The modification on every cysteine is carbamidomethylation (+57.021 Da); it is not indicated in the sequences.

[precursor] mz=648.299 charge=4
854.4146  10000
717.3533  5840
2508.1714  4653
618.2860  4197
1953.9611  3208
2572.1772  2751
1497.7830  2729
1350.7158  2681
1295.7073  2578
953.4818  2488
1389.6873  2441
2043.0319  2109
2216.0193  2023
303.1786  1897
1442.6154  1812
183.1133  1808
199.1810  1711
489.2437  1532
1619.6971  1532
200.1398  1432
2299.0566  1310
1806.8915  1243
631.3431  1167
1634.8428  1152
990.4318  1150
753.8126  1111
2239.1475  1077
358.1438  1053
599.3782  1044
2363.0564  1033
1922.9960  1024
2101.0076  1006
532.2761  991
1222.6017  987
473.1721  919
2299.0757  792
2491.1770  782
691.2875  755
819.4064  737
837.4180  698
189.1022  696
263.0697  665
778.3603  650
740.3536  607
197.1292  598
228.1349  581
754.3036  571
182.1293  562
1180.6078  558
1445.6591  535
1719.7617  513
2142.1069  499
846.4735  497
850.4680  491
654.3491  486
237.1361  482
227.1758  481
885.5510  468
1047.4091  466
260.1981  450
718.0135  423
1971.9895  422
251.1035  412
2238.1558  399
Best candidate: QVM[+15.9949]DM[+15.9949]FGDHFGLNIVHVEGEQR
Est. probability: 99%
Elemental formula: C111H168N32O36S2
Intensity explained: 56%
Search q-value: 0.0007
Source protein: GMP synthase [glutamine-hydrolyzing] (guaA, A0A411IPQ4)
Residues: 272-293
Order taken from the database: Q1-V2, G7-D8, G11-L12, N13-I14, G19-E20, Q21-R22
Peak annotations: 303.1786 -> y2, 489.2437 -> y4, 618.2860 -> y5, 717.3533 -> y6, 854.4146 -> y7, 953.4818 -> y8, 1180.6078 -> y10, 1350.7158 -> y12, 1497.7830 -> y13, 1634.8428 -> y14, 1806.8915 -> y16, 1953.9611 -> y17, 2101.0076 -> y18, 2216.0193 -> y19, 2363.0564 -> y20, 228.1349 -> b2, 2299.0566 -> y20-CH4SO, 358.1438 -> b3-NH3, 473.1721 -> b4-NH3, 753.8126 -> b13-H2O 2+, 754.3036 -> b13-NH3 2+, 1619.6971 -> b14-H2O, 1719.7617 -> b15-NH3, 200.1398 -> a2, 237.1361 -> int. VH, 263.0697 -> int. M[+15.9949]D

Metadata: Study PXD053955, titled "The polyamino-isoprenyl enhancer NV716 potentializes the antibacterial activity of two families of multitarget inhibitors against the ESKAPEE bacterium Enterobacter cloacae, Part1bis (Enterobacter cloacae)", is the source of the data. Source organism: Enterobacter cloacae. Recorded for this sample: strain: ATCC 23355; material: cell lysate; extract: streptavidin enrichment of click-labelled proteins. Peptides were generated by digestion with trypsin. Spectra from Q Exactive Plus. Charge deconvolution was applied to those fragments whose charge was readable.